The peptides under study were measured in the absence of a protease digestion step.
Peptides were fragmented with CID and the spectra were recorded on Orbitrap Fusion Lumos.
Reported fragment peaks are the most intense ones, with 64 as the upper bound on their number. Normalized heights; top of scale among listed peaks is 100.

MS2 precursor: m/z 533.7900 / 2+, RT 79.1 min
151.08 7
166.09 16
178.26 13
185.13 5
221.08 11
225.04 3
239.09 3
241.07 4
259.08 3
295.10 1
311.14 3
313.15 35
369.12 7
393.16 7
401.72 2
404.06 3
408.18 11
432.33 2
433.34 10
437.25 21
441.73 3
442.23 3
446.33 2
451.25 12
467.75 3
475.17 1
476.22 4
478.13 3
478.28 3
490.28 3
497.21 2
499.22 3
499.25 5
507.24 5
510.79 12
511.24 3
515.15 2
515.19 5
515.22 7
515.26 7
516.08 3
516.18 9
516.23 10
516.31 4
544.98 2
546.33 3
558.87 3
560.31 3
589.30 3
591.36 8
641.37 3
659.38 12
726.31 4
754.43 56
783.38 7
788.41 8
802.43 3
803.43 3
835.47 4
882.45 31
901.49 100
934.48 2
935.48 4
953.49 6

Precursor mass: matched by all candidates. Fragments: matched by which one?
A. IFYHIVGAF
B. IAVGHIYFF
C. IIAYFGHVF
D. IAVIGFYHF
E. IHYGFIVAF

Answer: B
How many b and y ions match? 4 for A, 14 for B, 6 for C, 8 for D and 4 for E.

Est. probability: 0.99
Fragment assignments:
- b(8), 901.49
- b(7), 754.43
- y(2), 313.15
- y(7), 882.45
- y(1), 166.09
- b(8) 2+, 451.25
- b(6), 591.36
- y(6), 783.38
- y(8), 953.49
- b(2), 185.13
- y(3), 476.22
- b(5), 478.28
- YF internal, 311.14
- y(7) 2+ isotope, 442.23
- y(7) 2+, 441.73
- y(4), 589.30